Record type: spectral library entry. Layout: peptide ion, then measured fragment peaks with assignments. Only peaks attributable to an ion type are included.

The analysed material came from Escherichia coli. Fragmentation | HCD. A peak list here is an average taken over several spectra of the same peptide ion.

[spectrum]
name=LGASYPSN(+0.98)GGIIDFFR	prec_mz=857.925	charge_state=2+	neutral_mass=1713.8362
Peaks
1223.605 [999] (y11)
1205.596 [87] (y11-H2O)
1126.554 [301] (y10)
1039.520 [539] (y9)
924.493 [858] (y8)
697.368 [123] (y5)
612.306 [231] (y11++)
584.283 [128] (y4)
469.256 [700] (y3)
329.182 [120] (b4)
311.171 [263] (b4-H2O)
242.150 [200] (b3)
216.097 [177] (int. GAS)
198.087 [103] (int. GAS-H2O)
185.092 [102] (int. PS)
175.119 [343] (y1)
171.113 [470] (b2)
159.077 [88] (int. AS)
157.097 [108] (int. PS-CO)
136.076 [616] (imm. Y)
120.081 [302] (imm. F)
How sure: 99%

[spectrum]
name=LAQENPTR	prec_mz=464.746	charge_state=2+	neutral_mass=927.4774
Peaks
815.400 [655] (y7)
744.362 [999] (y6)
727.338 [281] (y6-NH3)
616.304 [872] (y5)
487.262 [564] (y4)
373.219 [642] (y3)
363.680 [608] (y6-H2O++)
313.186 [102] (b3)
258.108 [104] (int. QE)
200.103 [175] (int. AQ)
185.128 [483] (b2)
175.119 [622] (y1)
157.133 [818] (a2)
101.071 [533] (imm. Q)
How sure: 99%

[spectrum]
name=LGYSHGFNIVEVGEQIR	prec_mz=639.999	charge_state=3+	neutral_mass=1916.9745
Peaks
989.484 [317] (b9)
961.492 [141] (a9)
929.506 [281] (y8)
876.400 [878] (b8)
848.409 [155] (a8)
830.437 [999] (y7)
812.429 [149] (y7-H2O)
762.354 [159] (b7)
701.395 [648] (y6)
602.326 [893] (y5)
558.266 [325] (b5)
416.262 [198] (y3)
315.131 [174] (int. GEQ)
187.072 [171] (int. GE)
175.119 [870] (y1)
171.113 [212] (b2)
158.092 [200] (y1-NH3)
143.118 [274] (a2)
136.076 [508] (imm. Y)
120.081 [755] (imm. F)
110.071 [661] (imm. H)
102.055 [213] (imm. E)
101.071 [222] (imm. Q)
How sure: 99%